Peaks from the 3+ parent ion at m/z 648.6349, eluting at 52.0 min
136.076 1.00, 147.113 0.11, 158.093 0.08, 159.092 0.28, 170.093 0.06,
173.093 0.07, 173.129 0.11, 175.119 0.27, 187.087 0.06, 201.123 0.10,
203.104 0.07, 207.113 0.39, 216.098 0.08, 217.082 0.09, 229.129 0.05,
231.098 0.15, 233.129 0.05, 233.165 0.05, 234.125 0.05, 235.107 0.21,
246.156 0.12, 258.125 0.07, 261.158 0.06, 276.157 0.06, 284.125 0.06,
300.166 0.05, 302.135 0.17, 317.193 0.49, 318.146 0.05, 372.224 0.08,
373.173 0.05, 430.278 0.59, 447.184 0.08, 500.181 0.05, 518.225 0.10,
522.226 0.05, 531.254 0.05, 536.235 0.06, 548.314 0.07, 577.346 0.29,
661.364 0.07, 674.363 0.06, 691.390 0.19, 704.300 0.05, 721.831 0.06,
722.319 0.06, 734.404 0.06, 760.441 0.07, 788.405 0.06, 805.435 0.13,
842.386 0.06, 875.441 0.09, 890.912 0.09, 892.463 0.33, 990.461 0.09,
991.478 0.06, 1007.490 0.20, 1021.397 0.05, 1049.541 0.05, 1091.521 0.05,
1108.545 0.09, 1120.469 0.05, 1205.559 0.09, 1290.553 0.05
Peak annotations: {"Imm-Y": 136.076, "y1-NH3": 158.093, "Imm-W": 159.092, "internal-AT": 173.093, "y1": 175.119, "internal-TE-CO": 203.104, "a2": 207.113, "internal-NT": 216.098, "internal-TD": 217.082, "y2-NH3": 229.129, "internal-TE": 231.098, "internal-FL-CO": 233.165, "b2": 235.107, "y2": 246.156, "internal-AW": 258.125, "internal-FL": 261.158, "internal-ATE-H2O": 284.125, "y3-NH3": 300.166, "internal-ATE": 302.135, "y3": 317.193, "b3-H2O": 318.146, "internal-ATEA": 373.173, "y4": 430.278, "b4-H2O": 447.184, "b5-H2O": 518.225, "b5": 536.235, "y5": 577.346, "y6-NH3": 674.363, "y6": 691.390, "b6-H2O": 704.300, "b6": 722.319, "y7-NH3": 788.405, "y7": 805.435, "y8-NH3": 875.441, "y16++": 890.912, "y8": 892.463, "y9-NH3": 990.461, "y9": 1007.490, "y10-NH3": 1091.521, "y10": 1108.545, "y11-NH3": 1205.559}
Peptide candidates:
  YATEAWNTDSNNFLAAR 99%
Theoretical neutral mass: 1942.8810 Da | Matched intensity: 82% | Cleavages seen: 14 of 16 | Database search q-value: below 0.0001 | Neutral mass: 1942.883 Da | Stretches of unproven order: T3-A5

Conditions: Protease for the digest: trypsin. Fragmentation by HCD.